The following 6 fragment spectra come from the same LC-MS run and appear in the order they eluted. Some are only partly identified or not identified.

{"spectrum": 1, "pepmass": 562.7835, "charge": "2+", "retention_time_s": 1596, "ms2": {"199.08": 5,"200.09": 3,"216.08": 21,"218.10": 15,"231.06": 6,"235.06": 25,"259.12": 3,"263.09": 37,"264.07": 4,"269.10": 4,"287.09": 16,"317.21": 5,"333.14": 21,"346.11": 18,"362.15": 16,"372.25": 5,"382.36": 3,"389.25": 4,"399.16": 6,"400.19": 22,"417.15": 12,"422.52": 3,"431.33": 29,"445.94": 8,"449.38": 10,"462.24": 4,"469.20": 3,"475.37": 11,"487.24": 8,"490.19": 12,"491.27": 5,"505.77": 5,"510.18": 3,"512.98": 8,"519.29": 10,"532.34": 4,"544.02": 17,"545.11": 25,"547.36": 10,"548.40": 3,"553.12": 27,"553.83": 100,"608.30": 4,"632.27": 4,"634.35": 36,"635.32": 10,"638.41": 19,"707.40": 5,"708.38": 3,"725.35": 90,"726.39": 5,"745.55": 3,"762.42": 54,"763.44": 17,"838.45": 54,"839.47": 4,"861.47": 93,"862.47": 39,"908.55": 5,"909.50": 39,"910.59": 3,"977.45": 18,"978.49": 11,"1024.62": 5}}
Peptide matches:
* NTAISYN[Deamidated]NVK, more likely than not
* NTAISYNN[Deamidated]VK, less likely
The peaks do not settle the modification site.
Explained peaks for the first candidate: p-H2O^2+ (553.83), b8-H2O (861.47), y6 (725.35), y7 (838.45), b8-H2O iso1 (862.47), y8 (909.50), b4 (400.19), b2 (216.08), y5 (638.41), b3 (287.09), b9 (978.49), y4 (475.37), b5 (487.24), y6 iso1 (726.39), y6-H2O (707.40), b2-NH3 (199.08), y9^2+ (505.77), a4 (372.25), b6-H2O (632.27), y7 iso1 (839.47), b3-H2O (269.10), y8 iso1 (910.59), b5-H2O (469.20), a3 (259.12)

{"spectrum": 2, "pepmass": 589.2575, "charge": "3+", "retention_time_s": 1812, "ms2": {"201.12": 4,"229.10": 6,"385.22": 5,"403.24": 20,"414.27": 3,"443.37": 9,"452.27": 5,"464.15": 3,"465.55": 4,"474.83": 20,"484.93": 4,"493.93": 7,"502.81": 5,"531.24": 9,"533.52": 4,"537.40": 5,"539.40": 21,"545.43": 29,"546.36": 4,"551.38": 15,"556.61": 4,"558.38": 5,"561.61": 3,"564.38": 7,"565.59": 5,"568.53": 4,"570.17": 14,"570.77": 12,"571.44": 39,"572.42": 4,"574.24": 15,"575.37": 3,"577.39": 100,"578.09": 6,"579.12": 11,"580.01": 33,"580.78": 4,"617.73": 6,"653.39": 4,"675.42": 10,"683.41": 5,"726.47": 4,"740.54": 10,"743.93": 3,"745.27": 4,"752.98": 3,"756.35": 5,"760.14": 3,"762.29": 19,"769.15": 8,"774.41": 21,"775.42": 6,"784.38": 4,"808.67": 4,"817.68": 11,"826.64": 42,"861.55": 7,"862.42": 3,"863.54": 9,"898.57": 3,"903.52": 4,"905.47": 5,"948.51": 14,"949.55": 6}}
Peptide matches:
* GGN[Deamidated]GNMHYATSTMQAPK, about even
* GGNGN[Deamidated]MHYATSTMQAPK, less likely
The peaks do not settle the modification site.
Explained peaks for the first candidate: y15^2+ (826.64), y7 or b15^2+ (762.29), y15^3+ (551.38), y5 (574.24), y13^2+ (740.54), y6 (675.42), y8 (863.54), y4 (443.37), y12^2+ (683.41), b10^2+ (502.81), b9^2+ (452.27), b14^2+ (726.47), b9 (903.52), y5 iso1 (575.37)

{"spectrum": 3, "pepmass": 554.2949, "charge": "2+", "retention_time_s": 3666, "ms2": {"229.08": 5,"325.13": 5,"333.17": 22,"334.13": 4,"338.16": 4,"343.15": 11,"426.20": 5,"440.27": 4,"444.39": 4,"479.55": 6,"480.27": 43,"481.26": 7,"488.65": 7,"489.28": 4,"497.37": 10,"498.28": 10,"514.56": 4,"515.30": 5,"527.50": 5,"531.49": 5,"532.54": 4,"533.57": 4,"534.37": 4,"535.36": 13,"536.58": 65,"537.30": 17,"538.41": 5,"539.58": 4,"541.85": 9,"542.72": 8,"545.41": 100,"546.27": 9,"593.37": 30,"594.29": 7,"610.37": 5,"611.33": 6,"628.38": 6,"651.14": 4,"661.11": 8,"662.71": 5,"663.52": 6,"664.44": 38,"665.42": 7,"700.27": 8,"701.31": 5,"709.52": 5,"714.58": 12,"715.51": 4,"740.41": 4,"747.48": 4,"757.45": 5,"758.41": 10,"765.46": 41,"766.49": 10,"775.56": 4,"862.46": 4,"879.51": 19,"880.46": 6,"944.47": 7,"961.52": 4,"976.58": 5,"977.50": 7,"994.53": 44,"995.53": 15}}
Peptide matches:
* LN[Deamidated]NTALFWK, almost certain
Mods: deamidation on N2
Chemical formula: C53H78N12O14
Monoisotopic mass: 1106.5760 Da
Share of listed intensity explained: 64%
Bond coverage: 8 of 8
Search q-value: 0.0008
Residues whose order the peaks leave open: none
Explained peaks: p-H2O^2+ (545.41), y8 (994.53), y3 (480.27), y6 (765.46), y5 (664.44), y4 (593.37), y2 (333.17), y7 (879.51), y8 iso1 (995.53), b3 (343.15), b7-NH3 (758.41), y6 iso1 (766.49), y5 iso1 (665.42), b8-NH3 (944.47), y8-NH3 (977.50), y4 iso1 (594.29), y3 iso1 (481.26), y7 iso1 (880.46), b6-NH3 (611.33), b6 (628.38), b6-H2O (610.37), b5 (515.30), b3-H2O (325.13), b7-H2O (757.45), b4-H2O (426.20), y8-H2O (976.58), b2 (229.08), b7 (775.56), y7-NH3 (862.46), y7^2+ (440.27), b8 (961.52)

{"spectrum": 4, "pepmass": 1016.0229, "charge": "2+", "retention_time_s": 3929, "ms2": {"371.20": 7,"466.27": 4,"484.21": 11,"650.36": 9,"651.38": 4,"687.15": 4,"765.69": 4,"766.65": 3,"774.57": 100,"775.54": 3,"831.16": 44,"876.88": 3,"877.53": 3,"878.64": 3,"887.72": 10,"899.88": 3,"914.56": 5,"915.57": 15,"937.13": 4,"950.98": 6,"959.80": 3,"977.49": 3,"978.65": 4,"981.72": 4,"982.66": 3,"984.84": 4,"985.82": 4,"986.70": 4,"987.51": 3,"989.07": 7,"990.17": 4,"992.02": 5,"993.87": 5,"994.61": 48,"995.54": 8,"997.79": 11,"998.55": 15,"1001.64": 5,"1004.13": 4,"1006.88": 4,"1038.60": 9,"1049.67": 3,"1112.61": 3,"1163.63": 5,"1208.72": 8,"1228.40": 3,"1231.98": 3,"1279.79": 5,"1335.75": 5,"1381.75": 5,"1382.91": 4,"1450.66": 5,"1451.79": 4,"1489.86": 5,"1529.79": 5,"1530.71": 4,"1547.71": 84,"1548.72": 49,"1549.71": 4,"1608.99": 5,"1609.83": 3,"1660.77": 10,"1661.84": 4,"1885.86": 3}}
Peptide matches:
* SAVILPN[Deamidated]GDNATGAVNIEFK, highly likely
Mods: deamidation on N7
Chemical formula: C89H143N23O31
Monoisotopic mass: 2030.0320 Da
Share of listed intensity explained: 61%
Bond coverage: 11 of 19
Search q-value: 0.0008
Residues whose order the peaks leave open: S1-A2, G8-D9, G13-V15, N16-K20
Explained peaks: y15^2+ (774.57), y15 (1547.71), y15 iso1 (1548.72), y16^2+ (831.16), b5 (484.21), y17^2+ (887.72), y16 (1660.77), y5 (650.36), b4 (371.20), y14 (1450.66), y11 (1163.63), b15 (1381.75), y15-H2O (1529.79), y13 (1335.75), y16 iso1 (1661.84), b5-H2O (466.27), y18^2+ (937.13), b15 iso1 (1382.91), y5 iso1 (651.38), y14 iso1 (1451.79), y9 (978.65), y10 (1049.67), y8 (877.53)

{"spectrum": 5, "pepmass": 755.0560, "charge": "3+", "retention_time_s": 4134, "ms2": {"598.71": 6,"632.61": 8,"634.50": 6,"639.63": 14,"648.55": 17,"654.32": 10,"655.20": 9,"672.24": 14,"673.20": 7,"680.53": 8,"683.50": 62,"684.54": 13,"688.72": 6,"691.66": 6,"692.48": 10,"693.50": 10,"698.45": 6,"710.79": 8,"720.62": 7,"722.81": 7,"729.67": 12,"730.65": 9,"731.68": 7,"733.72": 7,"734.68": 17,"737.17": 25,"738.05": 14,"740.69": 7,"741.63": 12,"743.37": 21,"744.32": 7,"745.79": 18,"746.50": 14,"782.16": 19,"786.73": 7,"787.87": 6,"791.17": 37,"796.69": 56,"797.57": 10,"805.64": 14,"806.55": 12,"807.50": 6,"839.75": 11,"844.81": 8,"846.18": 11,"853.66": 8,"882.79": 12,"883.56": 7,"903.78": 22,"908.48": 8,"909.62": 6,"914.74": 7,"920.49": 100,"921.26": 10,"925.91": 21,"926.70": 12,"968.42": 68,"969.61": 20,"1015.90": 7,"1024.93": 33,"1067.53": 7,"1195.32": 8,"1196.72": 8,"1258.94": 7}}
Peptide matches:
* NTLEDVPADKLVN[Deamidated]GIPFYTR, more likely than not
Explained peaks: y8 (968.42), y5 (683.50), y14^2+ or y6 (796.69), b15^2+ (791.17), y18^2+ (1024.93), y16^2+ (903.78), y8 iso1 (969.61), b15-H2O^2+ (782.16), b12^2+ (648.55), b14^2+ (734.68), b6 (672.24), y5 iso1 (684.54), b16^2+ (839.75), y15^2+ (846.18), b6-H2O (654.32), y7 (853.66), b11 (1196.72), b6 iso1 (673.20), y9 (1067.53)

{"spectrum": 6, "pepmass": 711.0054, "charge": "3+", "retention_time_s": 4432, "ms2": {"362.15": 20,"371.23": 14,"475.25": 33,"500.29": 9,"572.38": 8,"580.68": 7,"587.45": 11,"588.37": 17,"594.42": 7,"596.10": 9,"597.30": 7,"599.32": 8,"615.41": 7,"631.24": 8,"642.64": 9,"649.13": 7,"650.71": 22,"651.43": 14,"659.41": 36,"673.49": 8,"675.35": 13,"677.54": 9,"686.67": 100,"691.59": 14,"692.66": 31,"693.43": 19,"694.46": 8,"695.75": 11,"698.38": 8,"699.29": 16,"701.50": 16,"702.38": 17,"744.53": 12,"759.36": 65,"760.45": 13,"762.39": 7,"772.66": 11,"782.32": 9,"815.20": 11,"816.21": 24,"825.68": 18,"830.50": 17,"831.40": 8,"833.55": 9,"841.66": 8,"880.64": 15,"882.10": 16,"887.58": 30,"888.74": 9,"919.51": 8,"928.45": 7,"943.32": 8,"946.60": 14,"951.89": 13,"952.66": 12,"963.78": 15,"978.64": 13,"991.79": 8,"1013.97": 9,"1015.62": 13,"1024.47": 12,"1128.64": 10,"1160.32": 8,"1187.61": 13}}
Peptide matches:
* GFYLDGEEIYLAGDSEPVR picked at isotope +1, almost certain
Mods: none
Chemical formula: C96H140N22O33
Monoisotopic mass: 2128.9953 Da
Share of listed intensity explained: 44%
Bond coverage: 14 of 18
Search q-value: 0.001
Residues whose order the peaks leave open: G1-F2, G6-E7, E8-I9, P17-V18
Explained peaks: b12^2+ (686.67), y7 (759.36), b11^2+ (650.71), y15^2+ (825.68), y8 (830.50), y6 (702.38), y16^2+ (882.10), b16^2+ (880.64), y17^2+ (963.78), y3 (371.23), y7 iso1 (760.45), b10 (1187.61), b18^2+ (978.64), b9 (1024.47), y5 (587.45), b14^2+ (772.66), b12-H2O^2+ (677.54), b7 (782.32), y4 (500.29), b5 (596.10), y8 iso1 (831.40), y9 (943.32), b10^2+ (594.42)

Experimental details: Cell pellets sonicated, proteins separated by SDS-PAGE with in-gel digestion, or S-Trap plus basic pH reversed-phase fractionation for pairwise pellets; supernatants enriched with StrataClean beads then gel. C18 nanoLC, CID data-dependent MS/MS on LTQ Orbitrap, Velos Pro or Elite. Sample details: medium: YCFA medium. Proteins were proteolysed with trypsin. Spectra were acquired by CID fragmentation. MS2 resolution: low (0.5 m/z tolerance).